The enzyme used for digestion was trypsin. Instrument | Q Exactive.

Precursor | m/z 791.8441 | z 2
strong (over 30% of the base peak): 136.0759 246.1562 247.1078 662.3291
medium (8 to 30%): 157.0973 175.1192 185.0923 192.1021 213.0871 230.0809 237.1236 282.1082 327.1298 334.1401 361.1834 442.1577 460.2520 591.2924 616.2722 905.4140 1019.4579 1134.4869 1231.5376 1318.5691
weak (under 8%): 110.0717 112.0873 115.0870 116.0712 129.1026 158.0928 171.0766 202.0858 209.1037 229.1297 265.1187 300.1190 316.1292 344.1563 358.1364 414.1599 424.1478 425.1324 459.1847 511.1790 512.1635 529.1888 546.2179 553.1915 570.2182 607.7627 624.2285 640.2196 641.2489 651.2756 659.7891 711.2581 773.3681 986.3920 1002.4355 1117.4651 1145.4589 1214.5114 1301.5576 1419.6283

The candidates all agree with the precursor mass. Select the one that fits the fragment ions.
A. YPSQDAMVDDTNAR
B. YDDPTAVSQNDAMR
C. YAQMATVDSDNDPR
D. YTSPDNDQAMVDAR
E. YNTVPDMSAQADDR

D fits best.

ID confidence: 0.99
Explained peaks: 246.1562 y2 | 136.0759 imm(Y) | 247.1078 b2-H2O | 662.3291 y6 | 1231.5376 y11 | 1019.4579 y9 | 591.2924 y5 | 361.1834 y3 | 237.1236 a2 | 213.0871 int PD | 1134.4869 y10 | 442.1577 int PDND | 905.4140 y8 | 616.2722 y11++ | 175.1192 y1 | 334.1401 b3-H2O | 460.2520 y4 | 1318.5691 y12 | 185.0923 int SP | 327.1298 int PDN | 282.1082 int SPD-H2O | 157.0973 int SP-CO | 265.1187 b2 | 773.3681 y7-NH3 | 300.1190 int SPD | 570.2182 int PDNDQ | 229.1297 y2-NH3 | 659.7891 y12++ | 1214.5114 y11-NH3 | 1117.4651 y10-NH3 | 158.0928 y1-NH3 | 1002.4355 y9-NH3 | 1419.6283 y13 | 344.1563 y3-NH3 | 607.7627 y11-NH3++ | 641.2489 int PDNDQA | 414.1599 int SPDN | 651.2756 y12-NH3++ | 112.0873 imm(R-NH3) | 546.2179 b5-H2O | 358.1364 int NDQ